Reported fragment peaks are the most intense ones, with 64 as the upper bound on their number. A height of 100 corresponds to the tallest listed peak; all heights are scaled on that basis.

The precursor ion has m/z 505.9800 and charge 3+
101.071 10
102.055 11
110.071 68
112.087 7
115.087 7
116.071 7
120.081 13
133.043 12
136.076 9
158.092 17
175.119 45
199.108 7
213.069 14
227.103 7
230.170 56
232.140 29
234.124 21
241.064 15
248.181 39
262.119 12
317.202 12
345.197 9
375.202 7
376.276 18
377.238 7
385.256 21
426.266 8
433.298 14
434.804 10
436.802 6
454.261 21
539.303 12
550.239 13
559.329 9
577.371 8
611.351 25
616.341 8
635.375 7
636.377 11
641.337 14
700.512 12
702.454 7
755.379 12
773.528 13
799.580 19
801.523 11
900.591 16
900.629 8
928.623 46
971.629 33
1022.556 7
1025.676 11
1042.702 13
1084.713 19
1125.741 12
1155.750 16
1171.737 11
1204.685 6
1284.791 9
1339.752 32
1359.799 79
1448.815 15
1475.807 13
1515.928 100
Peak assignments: 102.055 imm. E, 112.087 imm. R-NH3, 158.092 y1-NH3, 175.119 y1, 230.170 tag ion, 232.140 y2, 317.202 a1, 345.197 b1, 577.371 y9-H2O++, 616.341 y6, 702.454 b2, 773.528 a3, 801.523 b3, 900.591 b4, 971.629 b5, 1084.713 b6, 1155.750 b7, 1171.737 y9, 1284.791 b8, 1515.928 p
Best candidate: [TMT6plex]-DK[TMT6plex]VVALAEGR
Posterior probability: 0.99
Modified residues: a TMT 6/10/11-plex tag on the N-terminus and a TMT 6/10/11-plex tag on K2 | Molecular formula: C61[13C]8H120N16[15N]2O19 | Intensity explained: 37% | Cleavages seen: 9 of 9 | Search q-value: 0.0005 | Taxon: Homo sapiens | Order not fixed by the main ion series: none

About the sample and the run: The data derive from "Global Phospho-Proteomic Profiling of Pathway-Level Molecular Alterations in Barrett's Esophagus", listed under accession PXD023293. In terms of species, the sample is from Homo sapiens. Sample details: material: esophageal biopsy; multiplexed: Barrett's esophagus, paired adjacent normal and non-Barrett's control biopsies. The proteins underwent trypsin digestion. These spectra were measured on Q Exactive HF-X. Where isotope peaks gave a fragment's charge, it was converted to its singly charged m/z.